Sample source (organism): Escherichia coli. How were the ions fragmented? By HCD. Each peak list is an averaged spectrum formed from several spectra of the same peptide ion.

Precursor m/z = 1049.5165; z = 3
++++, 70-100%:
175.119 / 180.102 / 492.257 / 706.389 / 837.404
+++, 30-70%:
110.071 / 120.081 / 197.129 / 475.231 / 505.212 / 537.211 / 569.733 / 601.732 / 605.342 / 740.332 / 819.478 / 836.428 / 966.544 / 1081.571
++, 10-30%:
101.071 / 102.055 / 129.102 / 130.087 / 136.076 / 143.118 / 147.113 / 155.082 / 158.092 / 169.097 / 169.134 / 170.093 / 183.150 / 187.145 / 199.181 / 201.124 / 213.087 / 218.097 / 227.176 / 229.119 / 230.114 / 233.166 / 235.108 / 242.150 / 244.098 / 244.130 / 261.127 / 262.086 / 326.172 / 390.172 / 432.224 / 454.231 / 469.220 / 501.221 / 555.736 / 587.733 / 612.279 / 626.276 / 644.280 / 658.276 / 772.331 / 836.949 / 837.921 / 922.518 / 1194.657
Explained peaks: 175.119 = y1 +R | 492.257 = y4 +PGY | 605.342 = y5 +L | 706.389 = y6 +T | 819.478 = y7 +L | 966.544 = y8 +F | 1081.571 = y9 +D | 1194.657 = y10 +I | 158.092 = y1-NH3 | 475.231 = y4-NH3 | 235.108 = a2 | 390.172 = internal-LM[Oxidation]E | 101.071 = imm. Q | 102.055 = imm. E | 120.081 = imm. F | 136.076 = imm. Y
Interpretation: FDDAARLM[Oxidation]EQITTSDELIDFLTLPGYR
Probability correct: 0.90
Modified residues: oxidation on M8
Calculated monoisotopic mass: 3145.5278 Da
Explained intensity: 38%
Bonds covered: 8 of 26
Order not shown by the fragments: F1-L17, P24-Y26